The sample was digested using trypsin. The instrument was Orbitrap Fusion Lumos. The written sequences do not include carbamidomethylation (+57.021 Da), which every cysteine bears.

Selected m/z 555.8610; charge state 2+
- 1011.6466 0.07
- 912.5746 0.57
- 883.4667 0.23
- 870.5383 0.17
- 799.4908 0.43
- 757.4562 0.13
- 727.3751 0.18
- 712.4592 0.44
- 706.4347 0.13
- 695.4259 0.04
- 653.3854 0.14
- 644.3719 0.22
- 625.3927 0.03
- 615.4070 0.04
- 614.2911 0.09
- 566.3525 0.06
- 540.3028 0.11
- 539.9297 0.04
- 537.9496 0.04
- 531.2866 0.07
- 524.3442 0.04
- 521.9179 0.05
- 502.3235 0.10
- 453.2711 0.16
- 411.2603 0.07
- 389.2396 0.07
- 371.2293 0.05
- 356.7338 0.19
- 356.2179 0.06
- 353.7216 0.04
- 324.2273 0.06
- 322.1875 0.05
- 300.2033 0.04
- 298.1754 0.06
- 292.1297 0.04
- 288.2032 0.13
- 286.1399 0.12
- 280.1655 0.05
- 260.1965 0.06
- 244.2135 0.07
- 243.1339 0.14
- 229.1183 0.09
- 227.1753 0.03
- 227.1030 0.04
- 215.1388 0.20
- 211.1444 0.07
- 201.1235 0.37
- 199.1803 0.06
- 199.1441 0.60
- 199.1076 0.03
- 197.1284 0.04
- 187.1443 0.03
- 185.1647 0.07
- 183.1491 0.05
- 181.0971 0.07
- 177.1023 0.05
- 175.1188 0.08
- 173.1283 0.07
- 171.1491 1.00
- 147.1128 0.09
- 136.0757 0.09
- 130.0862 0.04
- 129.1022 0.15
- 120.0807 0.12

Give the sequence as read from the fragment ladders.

A neutral mass of 1109.707 Da follows from the precursor at m/z 555.8610 with charge 2+.

y series, C-terminal residue first, counted from water plus a proton (19.018):
y1 147.1128: +128.0950 = K
y2 260.1965: +113.0837 = L/I
y3 389.2396: +129.0431 = E
y4 502.3235: +113.0839 = L/I
y5 615.4070: +113.0835 = L/I
y6 712.4592: +97.0522 = P
y7 799.4908: +87.0316 = S
y8 912.5746: +113.0838 = L/I
y9 1011.6466: +99.0720 = V
The last y ion falls 99.07 short of MH+, which corresponds to V

We match the spectrum to VVISPLLELK, calculated mass 1109.706 Da. Note that the steps do not separate L from I.

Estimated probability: 0.99
Marked peaks:
| m/z | ion |
|---|---|
| 129.1022 | y1-H2O |
| 130.0862 | y1-NH3 |
| 147.1128 | y1 |
| 171.1491 | a2 |
| 173.1283 | internal-IS-CO |
| 183.1491 | internal-PL-CO |
| 199.1441 | b2 |
| 199.1803 | internal-LL-CO |
| 201.1235 | internal-IS |
| 211.1444 | internal-PL |
| 227.1753 | internal-LL |
| 260.1965 | y2 |
| 280.1655 | internal-ISP-H2O |
| 298.1754 | internal-ISP |
| 324.2273 | internal-PLL |
| 356.7338 | y6^2+ |
| 371.2293 | y3-H2O |
| 389.2396 | y3 |
| 411.2603 | internal-ISPL |
| 453.2711 | internal-PLLE |
| 502.3235 | y4 |
| 566.3525 | internal-PLLEL |
| 615.4070 | y5 |
| 712.4592 | y6 |
| 799.4908 | y7 |
| 912.5746 | y8 |
| 1011.6466 | y9 |
Likely also present: EILILQDLR, 2+, precursor 556.84. Ions: y1 175.1188, b2 243.1339, y2 288.2032, b3 356.2179, y4 531.2866, y5 644.3719, y6 757.4562, y7 870.5383